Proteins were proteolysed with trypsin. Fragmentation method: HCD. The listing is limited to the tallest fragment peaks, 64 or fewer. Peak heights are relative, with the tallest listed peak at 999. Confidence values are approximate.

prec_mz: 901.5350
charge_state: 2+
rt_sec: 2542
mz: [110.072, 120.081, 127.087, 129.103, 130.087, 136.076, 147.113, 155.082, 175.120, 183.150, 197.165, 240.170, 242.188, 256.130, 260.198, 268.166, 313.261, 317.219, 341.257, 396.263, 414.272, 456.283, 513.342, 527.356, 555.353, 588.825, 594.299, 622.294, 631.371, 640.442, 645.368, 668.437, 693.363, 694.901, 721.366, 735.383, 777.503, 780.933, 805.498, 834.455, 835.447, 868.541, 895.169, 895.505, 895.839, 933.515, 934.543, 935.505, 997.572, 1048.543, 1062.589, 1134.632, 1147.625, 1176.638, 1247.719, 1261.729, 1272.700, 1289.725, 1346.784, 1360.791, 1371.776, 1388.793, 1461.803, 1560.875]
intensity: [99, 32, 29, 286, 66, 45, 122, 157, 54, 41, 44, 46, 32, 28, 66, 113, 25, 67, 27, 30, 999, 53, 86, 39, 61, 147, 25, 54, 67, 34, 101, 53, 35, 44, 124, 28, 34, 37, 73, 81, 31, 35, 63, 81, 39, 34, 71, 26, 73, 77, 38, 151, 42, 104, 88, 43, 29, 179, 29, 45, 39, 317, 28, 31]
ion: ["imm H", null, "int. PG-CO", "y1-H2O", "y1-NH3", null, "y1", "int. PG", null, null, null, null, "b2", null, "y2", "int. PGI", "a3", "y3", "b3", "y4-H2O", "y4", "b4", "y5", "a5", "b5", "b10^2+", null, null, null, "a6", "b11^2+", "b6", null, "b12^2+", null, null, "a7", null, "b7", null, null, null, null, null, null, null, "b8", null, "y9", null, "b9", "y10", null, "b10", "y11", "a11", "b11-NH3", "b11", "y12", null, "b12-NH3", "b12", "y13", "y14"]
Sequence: KIVDVLHEQNIVPGIK (probable)
Modifications: none
Explained intensity: 77%
Bonds covered: 14 of 15
Precursor neutral mass: 1801.055 Da
Order not shown by the fragments: K1-I2